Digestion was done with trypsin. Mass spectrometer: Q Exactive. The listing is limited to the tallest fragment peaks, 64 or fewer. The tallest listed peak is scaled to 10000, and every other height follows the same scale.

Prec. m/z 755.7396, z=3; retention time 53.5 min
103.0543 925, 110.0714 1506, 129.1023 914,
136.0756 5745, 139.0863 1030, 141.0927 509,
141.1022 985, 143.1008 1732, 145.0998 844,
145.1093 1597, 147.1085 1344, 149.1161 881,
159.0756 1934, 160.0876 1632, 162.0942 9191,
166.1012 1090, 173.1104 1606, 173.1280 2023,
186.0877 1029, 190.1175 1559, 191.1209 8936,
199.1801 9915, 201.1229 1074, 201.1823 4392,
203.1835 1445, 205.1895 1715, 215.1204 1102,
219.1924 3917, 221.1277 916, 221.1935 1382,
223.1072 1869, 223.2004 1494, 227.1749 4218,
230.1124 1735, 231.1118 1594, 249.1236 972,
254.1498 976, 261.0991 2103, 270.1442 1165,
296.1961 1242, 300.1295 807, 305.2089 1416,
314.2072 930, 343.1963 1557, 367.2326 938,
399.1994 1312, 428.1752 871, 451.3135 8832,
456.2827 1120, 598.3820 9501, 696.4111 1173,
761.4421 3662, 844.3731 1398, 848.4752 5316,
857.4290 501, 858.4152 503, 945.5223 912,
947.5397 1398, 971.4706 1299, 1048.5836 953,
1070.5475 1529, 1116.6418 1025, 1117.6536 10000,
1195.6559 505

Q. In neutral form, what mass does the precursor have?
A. 2264.197 Da = 3 × (m/z − 1.00728).

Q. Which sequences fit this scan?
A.
* IISAASEGGANVFTVSYFK(+304.21) [confident]

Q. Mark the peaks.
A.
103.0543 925 ?, 110.0714 1506 ?, 129.1023 914 ?,
136.0756 5745 Imm-Y, 139.0863 1030 ?, 141.0927 509 ?,
141.1022 985 ?, 143.1008 1732 ?, 145.0998 844 ?,
145.1093 1597 ?, 147.1085 1344 ?, 149.1161 881 ?,
159.0756 1934 ?, 160.0876 1632 ?, 162.0942 9191 ?,
166.1012 1090 ?, 173.1104 1606 ?, 173.1280 2023 ?,
186.0877 1029 GGA internal, 190.1175 1559 ?, 191.1209 8936 ?,
199.1801 9915 a2, 201.1229 1074 ?, 201.1823 4392 ?,
203.1835 1445 ?, 205.1895 1715 ?, 215.1204 1102 ?,
219.1924 3917 ?, 221.1277 916 ?, 221.1935 1382 ?,
223.1072 1869 ?, 223.2004 1494 ?, 227.1749 4218 b2,
230.1124 1735 SAA internal, 231.1118 1594 ?, 249.1236 972 ?,
254.1498 976 ?, 261.0991 2103 ?, 270.1442 1165 ?,
296.1961 1242 b3-18, 300.1295 807 GGAN internal, 305.2089 1416 cleaved tag,
314.2072 930 b3, 343.1963 1557 ISAA internal, 367.2326 938 b4-18,
399.1994 1312 ?, 428.1752 871 ?, 451.3135 8832 y1,
456.2827 1120 b5, 598.3820 9501 y2, 696.4111 1173 ?,
761.4421 3662 y3, 844.3731 1398 ?, 848.4752 5316 y4,
857.4290 501 b10, 858.4152 503 ?, 945.5223 912 ?,
947.5397 1398 y5, 971.4706 1299 b11, 1048.5836 953 y6,
1070.5475 1529 b12, 1116.6418 1025 ?, 1117.6536 10000 ?,
1195.6559 505 y7

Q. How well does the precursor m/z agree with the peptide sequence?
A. Error -1.1 ppm vs. calculated m/z 755.7405.

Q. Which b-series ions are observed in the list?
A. b2, b3, b5, b10, b11 and b12.

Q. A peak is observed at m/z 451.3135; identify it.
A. m/z 451.3135 is labelled y1, which refers to the last residue (K), charge 1+.